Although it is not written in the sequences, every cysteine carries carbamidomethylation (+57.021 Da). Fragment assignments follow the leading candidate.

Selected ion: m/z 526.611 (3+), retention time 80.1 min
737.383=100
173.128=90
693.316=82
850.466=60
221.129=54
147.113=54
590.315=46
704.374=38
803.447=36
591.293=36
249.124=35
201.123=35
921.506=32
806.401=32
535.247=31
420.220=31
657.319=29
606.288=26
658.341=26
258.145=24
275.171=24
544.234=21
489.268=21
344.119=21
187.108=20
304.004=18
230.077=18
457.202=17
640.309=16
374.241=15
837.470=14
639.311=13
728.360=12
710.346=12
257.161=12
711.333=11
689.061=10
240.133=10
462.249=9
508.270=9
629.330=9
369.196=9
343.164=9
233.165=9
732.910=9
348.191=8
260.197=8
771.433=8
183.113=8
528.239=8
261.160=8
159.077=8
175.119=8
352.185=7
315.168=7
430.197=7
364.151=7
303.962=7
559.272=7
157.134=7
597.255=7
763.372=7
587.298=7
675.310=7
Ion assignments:
147.11 → y1 +K
275.17 → y2 +Q
374.24 → y3 +V
489.27 → y4 +D
590.32 → y5 +T
737.38 → y6 +F
369.20 → y6^2
850.47 → y7 +I
921.51 → y8 +A
201.12 → b2 +SI
315.17 → b3 +N
430.20 → b4 +D
544.23 → b5 +N
657.32 → b6 +I
728.36 → b7 +A
257.16 → y2-18
258.15 → y2-17
183.11 → b2-18
639.31 → b6-18
710.35 → b7-18
711.33 → b7-17
173.13 → a2
629.33 → a6
221.13 → internal FT-28
230.08 → internal ND
233.17 → internal IF-28
249.12 → internal FT
261.16 → internal IF
343.16 → internal IND
344.12 → internal NDN
364.15 → internal FTD
457.20 → internal INDN
Proposed peptide: SINDNIAIFTDVQK [99%]
Modifications: none | Elemental formula: C69H112N18O24 | Intensity explained: 60% | Bonds covered: 12 of 13 | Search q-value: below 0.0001 | Precursor neutral mass: 1576.811 Da

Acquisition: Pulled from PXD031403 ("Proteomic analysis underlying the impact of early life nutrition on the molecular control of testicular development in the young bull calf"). The sample derives from Bos taurus. Sample conditions: material: testes parenchyma. Proteins were digested with trypsin. Fragmentation by HCD; spectra measured on Q Exactive.